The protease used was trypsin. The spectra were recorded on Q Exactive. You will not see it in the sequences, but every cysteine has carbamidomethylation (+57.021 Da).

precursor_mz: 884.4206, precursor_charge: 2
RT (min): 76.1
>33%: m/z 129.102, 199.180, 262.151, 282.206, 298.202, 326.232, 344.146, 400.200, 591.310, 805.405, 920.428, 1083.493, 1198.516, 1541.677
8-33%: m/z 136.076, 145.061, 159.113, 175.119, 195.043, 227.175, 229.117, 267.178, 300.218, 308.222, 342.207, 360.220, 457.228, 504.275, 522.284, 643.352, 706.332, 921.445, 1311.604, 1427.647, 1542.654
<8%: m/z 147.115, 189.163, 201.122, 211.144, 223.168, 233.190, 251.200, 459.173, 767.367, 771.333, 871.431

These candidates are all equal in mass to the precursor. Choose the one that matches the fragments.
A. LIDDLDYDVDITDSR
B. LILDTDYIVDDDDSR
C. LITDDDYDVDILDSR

LIDDLDYDVDITDSR, labeled A. Matched b and y fragment ions: 12 for A, 5 for B and 5 for C.

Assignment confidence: high, 99%
Peaks accounted for: 175.119 [y1 +R]; 262.151 [y2 +S]; 591.310 [y5 +ITD]; 706.332 [y6 +D]; 805.405 [y7 +V]; 920.428 [y8 +D]; 1083.493 [y9 +Y]; 1198.516 [y10 +D]; 1311.604 [y11 +L]; 771.333 [y13^2 +DD]; 227.175 [b2 +LI]; 457.228 [b4 +DD]; 199.180 [a2]; 201.122 [internal-ID-CO]; 229.117 [internal-ID]; 344.146 [internal-IDD]; 459.173 [internal-DDLD]; 136.076 [immonium Y]